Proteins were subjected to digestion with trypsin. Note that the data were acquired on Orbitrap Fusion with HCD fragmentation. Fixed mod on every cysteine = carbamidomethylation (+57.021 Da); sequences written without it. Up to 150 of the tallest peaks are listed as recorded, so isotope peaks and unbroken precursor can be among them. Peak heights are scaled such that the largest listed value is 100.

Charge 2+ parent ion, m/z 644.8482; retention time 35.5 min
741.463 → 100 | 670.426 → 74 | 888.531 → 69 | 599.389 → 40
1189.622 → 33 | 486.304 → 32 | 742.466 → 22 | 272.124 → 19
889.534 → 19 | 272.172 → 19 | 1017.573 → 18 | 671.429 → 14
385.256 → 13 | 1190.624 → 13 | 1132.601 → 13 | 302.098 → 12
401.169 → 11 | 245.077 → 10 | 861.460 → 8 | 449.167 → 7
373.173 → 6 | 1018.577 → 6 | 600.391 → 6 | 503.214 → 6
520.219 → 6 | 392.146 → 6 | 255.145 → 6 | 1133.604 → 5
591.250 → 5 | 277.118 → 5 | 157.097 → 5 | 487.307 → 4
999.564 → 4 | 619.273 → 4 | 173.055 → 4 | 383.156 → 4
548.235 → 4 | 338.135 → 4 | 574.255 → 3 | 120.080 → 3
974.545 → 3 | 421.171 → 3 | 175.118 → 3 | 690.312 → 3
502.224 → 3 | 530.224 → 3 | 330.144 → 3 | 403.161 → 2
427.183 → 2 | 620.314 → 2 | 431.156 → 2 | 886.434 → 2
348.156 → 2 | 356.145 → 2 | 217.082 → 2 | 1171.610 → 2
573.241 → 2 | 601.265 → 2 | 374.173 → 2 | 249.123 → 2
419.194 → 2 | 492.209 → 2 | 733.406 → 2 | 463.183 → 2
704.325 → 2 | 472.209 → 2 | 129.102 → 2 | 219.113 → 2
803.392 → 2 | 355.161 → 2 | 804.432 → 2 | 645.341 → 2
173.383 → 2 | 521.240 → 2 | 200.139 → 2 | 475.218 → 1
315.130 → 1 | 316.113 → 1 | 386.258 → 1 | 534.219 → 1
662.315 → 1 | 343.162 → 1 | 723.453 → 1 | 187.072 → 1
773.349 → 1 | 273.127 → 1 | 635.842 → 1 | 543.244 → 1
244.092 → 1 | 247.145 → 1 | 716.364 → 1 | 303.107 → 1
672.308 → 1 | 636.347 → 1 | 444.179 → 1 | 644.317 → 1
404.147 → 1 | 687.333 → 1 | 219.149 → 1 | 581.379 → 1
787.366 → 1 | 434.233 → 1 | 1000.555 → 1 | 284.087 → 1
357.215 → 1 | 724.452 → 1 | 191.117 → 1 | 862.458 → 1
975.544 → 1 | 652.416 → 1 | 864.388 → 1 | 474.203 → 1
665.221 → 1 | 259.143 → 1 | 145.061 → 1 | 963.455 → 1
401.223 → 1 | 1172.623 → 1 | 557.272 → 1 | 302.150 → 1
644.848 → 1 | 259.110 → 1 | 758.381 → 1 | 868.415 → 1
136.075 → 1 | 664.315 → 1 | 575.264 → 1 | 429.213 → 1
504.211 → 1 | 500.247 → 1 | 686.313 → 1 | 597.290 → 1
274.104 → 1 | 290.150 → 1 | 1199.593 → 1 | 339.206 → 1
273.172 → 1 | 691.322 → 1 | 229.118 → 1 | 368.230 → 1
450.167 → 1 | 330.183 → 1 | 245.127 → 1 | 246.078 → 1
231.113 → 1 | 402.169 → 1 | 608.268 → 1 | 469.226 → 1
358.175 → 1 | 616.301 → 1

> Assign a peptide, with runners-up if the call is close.
VGDEFAALTLPR
Est. probability: 0.99
Also possible: nothing close

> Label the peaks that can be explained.
120.080 immonium F
129.102 a2
145.061 internal-GD-CO
157.097 b2
173.055 internal-GD
175.118 y1
191.117 internal-FA-CO
217.082 internal-DE-CO
219.113 internal-FA
245.077 internal-DE
246.078 internal-DE isotope
249.123 internal-EF-CO
255.145 y2-NH3
259.110 internal-EF-H2O
272.124 b3
272.172 y2
273.127 b3 isotope
273.172 y2 isotope
277.118 internal-EF
284.087 internal-GDE-H2O
290.150 internal-FAA
302.098 internal-GDE
330.144 internal-EFA-H2O
348.156 internal-EFA
357.215 internal-AALT
368.230 y3-NH3
373.173 a4
374.173 a4 isotope
383.156 b4-H2O
385.256 y3
386.258 y3 isotope
392.146 internal-DEF
401.169 b4
402.169 b4 isotope
419.194 internal-EFAA
449.167 internal-GDEF
450.167 internal-GDEF isotope
463.183 internal-DEFA
486.304 y4
487.307 y4 isotope
530.224 b5-H2O
548.235 b5
581.379 y5-H2O
599.389 y5
600.391 y5 isotope
601.265 b6-H2O
619.273 b6
635.842 parent-H2O++
636.347 parent-H2O++ isotope
644.848 parent++
652.416 y6-H2O
662.315 a7
670.426 y6
671.429 y6 isotope
690.312 b7
691.322 b7 isotope
723.453 y7-H2O
724.452 y7-H2O isotope
741.463 y7
742.466 y7 isotope
803.392 b8
886.434 b9-H2O
888.531 y8
889.534 y8 isotope
999.564 y9-H2O
1017.573 y9
1018.577 y9 isotope
1132.601 y10
1133.604 y10 isotope
1171.610 y11-H2O
1172.623 y11-H2O isotope
1189.622 y11
1190.624 y11 isotope

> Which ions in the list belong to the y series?
y1, y2, y3, y4, y5, y6, y7, y8, y9, y10 and y11.

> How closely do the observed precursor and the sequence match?
The mass error is -0.4 ppm, as the calculated m/z is 644.8484.

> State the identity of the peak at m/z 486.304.
That's y4 at m/z 486.304, in other words the last 4 residues (TLPR), charge 1+.